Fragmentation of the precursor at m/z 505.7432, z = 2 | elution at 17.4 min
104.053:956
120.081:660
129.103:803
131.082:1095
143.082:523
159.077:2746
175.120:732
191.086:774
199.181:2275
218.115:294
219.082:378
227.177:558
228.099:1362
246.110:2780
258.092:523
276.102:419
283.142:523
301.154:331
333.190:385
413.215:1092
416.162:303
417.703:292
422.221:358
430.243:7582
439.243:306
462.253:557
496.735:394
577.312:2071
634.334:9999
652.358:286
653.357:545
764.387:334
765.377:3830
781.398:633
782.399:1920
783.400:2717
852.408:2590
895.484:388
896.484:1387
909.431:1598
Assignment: TGSMGFPGTR 99%
PTMs: none
Molecular formula: C42H67N13O14S
Monoisotopic mass: 1009.4651 Da
Intensity explained: 75%
Bond coverage: 8 of 9
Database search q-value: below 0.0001
From protein: Pyridine nucleotide-disulfide oxidoreductase (C3Y92_19830, A0A4P6HQF6)
Protein positions: 71-80
Neutral mass: 1009.472 Da
Residues the ladder does not order: G8-T9
Matched peaks: 175.12 (y1), 333.19 (y3), 430.24 (y4), 577.31 (y5), 634.33 (y6), 765.38 (y7), 852.41 (y8), 909.43 (y9), 159.08 (b2), 246.11 (b3), 413.22 (y4-NH3), 417.70 (y8-H2O²⁺), 228.10 (b3-H2O), 416.16 (b5-H2O), 131.08 (a2), 218.12 (a3), 496.74 (p-H2O²⁺), 191.09 (internal SM-CO), 219.08 (internal SM), 258.09 (internal GSM-H2O), 276.10 (internal GSM), 104.05 (immonium M), 120.08 (immonium F)

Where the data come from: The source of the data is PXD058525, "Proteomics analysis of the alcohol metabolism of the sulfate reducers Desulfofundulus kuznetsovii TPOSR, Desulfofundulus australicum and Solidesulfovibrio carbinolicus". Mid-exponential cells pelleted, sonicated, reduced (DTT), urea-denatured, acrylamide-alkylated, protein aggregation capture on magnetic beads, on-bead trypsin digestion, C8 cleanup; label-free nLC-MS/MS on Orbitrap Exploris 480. Experimental condition: material: cells; genotype: wild type; treatment: electron donor: ethanol; dose: 20 mM; medium: sulfate basal medium with cobalt and vitamin B12; time: mid-exponential phase. The digestion used trypsin. Acquired on Orbitrap Exploris 480 with HCD.